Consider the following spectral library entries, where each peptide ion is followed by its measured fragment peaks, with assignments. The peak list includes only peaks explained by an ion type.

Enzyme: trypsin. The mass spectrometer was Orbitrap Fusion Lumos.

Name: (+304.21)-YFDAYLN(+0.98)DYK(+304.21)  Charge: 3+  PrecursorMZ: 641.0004
136.076 72 immonium Y
229.118 5 int. LN(+0.98)
263.102 2 int. FD
305.213 9 intact tag
307.695 2 y2^2+
344.144 6 int. LN(+0.98)D
440.283 5 a1
451.320 72 y1
468.278 19 b1
507.208 2 int. YLN(+0.98)D
614.383 32 y2
615.345 7 b2
729.414 19 y3
730.371 69 b3
773.416 7 a4
801.409 100 b4
826.424 4 y4-18
844.434 32 y4
936.480 17 a5
957.517 8 y5
964.473 40 b5
1077.565 2 b6
1307.602 2 b8
Probability correct: 0.99

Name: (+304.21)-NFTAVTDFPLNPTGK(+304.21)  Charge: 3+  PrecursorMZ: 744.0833
120.081 39 immonium F
305.214 15 intact tag
325.186 47 int. PLN
353.724 21 y4^2+
419.253 9 b1
451.320 37 y1
508.341 60 y2
566.327 12 b2
609.389 30 y3
667.374 23 b3
688.433 11 y4-18
706.442 100 y4
738.411 77 b4
837.479 33 b5
1053.553 66 b7
1200.620 16 b8
1201.625 17 b8 isotope
Probability correct: 0.99